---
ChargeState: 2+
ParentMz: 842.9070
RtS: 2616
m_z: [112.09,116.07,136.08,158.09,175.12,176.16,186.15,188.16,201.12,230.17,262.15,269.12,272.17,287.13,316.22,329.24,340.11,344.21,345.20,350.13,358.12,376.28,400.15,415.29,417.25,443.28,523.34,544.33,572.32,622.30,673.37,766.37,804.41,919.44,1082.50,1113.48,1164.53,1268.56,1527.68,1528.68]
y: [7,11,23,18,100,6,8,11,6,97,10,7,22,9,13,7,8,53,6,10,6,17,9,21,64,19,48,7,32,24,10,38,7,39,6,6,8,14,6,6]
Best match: (tmt)-NVETMN(deam)YADIER, 99%
Calculated mass: 1683.7977 Da
Share of listed intensity explained: 72%
Cleavages seen: 9 of 11
Protein match: Dihydrolipoyllysine-residue succinyltransferase component of 2-oxoglutarate dehydrogenase complex, mitochondrial (Dlst, Q9D2G2)
Residues: 335-346
Measured neutral mass: 1683.799 Da
Order taken from the database: A8-D9, I10-E11
Peak annotations: 175.12 = y1; 230.17 = cleaved tag; 417.25 = y3; 344.21 = b1; 919.44 = b6; 766.37 = y6; 572.32 = b3; 136.08 = Imm-Y; 415.29 = a2; 443.28 = b2; 158.09 = y1-NH3; 1268.56 = b9; 316.22 = a1; 673.37 = b4; 350.13 = internal N(deam)YA; 287.13 = y2-NH3; 112.09 = Imm-R-NH3; 804.41 = b5; 544.33 = a3; 1113.48 = y9; 1082.50 = b7

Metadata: Taxon: Mus musculus. Experimental condition: strain: C57BL/6 background; material: tibialis anterior muscle; health: mixed: healthy and Duchenne muscular dystrophy models; time: 16 weeks of age; multiplexed genotypes: wild type, mdx, mdx52 (3 mice each); fraction: IEF fraction 10. Protease used: trypsin. Instrument: Q Exactive; fragmentation: HCD.